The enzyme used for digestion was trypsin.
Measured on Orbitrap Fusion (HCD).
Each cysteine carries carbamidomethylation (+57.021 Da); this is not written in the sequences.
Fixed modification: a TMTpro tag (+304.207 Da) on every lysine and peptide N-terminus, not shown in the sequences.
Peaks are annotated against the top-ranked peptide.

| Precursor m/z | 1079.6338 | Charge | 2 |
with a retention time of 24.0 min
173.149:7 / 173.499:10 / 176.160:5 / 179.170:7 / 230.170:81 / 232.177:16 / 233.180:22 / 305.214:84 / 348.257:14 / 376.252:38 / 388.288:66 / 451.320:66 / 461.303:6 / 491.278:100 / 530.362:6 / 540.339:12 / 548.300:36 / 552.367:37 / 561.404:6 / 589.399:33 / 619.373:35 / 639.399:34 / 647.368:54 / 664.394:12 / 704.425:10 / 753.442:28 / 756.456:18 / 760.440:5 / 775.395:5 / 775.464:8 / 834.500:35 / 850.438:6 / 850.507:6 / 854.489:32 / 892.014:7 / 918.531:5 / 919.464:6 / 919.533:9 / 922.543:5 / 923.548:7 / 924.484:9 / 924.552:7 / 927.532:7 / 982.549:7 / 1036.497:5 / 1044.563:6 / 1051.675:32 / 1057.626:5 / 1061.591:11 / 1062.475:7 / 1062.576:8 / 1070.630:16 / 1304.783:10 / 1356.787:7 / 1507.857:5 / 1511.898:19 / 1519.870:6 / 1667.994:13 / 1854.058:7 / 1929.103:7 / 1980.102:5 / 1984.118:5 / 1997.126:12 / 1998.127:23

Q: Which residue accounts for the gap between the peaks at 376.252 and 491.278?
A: The difference is 115.026, which corresponds to aspartate (D), residue mass 115.027.

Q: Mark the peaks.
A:
- y1 +K, 451.320
- y2 +T, 552.367
- y3 +S, 639.399
- y4 +N, 753.442
- y5 +T, 854.489
- y6 +Q, 982.549
- y8 +KP, 1511.898
- y8 2+, 756.456
- y10 +GV, 1667.994
- y10 2+, 834.500
- y11 2+ +D, 892.014
- b1 +A, 376.252
- b2 +D, 491.278
- b3 +G, 548.300
- b4 +V, 647.368
- b7 +KPQ, 1304.783
- b9 +TN, 1519.870
- b9 2+, 760.440
- y7-H2O, 1061.591
- y7-NH3, 1062.576
- a1, 348.257
- a4, 619.373
- prec-H2O 2+, 1070.630
- int(KP), 530.362
- int(GVK), 589.399
- int(DGVK), 704.425
- cleaved tag, 305.214

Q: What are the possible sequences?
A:
1. ADGVKPQTNSTK, probability 99%

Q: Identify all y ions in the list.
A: y1, y2, y3, y4, y5, y6, y8, y10 and y11.